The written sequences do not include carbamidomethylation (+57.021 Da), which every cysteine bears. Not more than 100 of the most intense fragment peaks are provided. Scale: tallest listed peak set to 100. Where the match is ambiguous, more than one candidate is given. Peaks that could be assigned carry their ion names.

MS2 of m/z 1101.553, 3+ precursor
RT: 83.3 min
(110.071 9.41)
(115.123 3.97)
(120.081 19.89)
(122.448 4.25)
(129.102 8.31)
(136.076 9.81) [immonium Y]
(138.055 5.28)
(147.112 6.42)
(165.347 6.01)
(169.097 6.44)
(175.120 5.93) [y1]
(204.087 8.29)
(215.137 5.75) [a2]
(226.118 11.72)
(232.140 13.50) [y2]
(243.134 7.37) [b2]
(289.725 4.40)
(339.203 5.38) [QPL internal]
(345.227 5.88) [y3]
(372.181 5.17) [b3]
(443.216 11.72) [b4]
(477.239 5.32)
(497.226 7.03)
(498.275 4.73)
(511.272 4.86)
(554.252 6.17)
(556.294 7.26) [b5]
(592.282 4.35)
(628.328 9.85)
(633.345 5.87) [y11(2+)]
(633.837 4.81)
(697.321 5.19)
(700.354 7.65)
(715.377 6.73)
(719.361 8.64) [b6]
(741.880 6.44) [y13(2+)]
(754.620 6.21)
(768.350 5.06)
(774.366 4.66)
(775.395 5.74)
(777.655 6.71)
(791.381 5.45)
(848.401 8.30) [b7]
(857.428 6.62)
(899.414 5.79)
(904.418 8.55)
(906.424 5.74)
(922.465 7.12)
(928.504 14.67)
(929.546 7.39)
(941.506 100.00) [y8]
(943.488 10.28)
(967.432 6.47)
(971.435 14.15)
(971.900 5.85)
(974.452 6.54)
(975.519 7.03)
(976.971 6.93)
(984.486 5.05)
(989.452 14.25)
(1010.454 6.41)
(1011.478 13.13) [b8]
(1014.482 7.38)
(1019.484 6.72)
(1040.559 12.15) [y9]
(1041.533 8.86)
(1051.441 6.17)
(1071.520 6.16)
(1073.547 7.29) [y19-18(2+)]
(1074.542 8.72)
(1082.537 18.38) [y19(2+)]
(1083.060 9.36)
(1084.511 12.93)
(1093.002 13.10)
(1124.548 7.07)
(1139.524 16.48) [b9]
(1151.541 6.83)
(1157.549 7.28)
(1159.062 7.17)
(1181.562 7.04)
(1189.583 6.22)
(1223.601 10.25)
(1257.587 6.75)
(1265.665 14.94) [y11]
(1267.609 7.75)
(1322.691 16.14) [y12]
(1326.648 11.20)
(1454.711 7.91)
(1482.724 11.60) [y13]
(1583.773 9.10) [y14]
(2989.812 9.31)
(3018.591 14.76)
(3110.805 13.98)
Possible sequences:
1. LEEALYEYQPLQIETCGPQVPEQELLGR, probability 0.99
Mods: only the fixed ones | Molecular formula: C146H228N36O49S | Intensity explained: 38% | Cleavages seen: 17 of 27 | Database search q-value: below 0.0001 | From protein: CDK-activating kinase assembly factor MAT1 (Mnat1, P51949) | Protein's organism: Mus musculus | Observed mass: 3301.637 Da

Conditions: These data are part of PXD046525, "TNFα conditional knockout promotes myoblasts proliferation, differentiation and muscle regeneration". Sample from Mus musculus. Recorded for this sample: material: primary myoblasts; genotype: floxed control (Tnf flox); time: 2 days differentiation; extract: nuclear protein fraction. Proteolytic enzyme: trypsin. Recorded with HCD fragmentation (instrument: Orbitrap Exploris 480).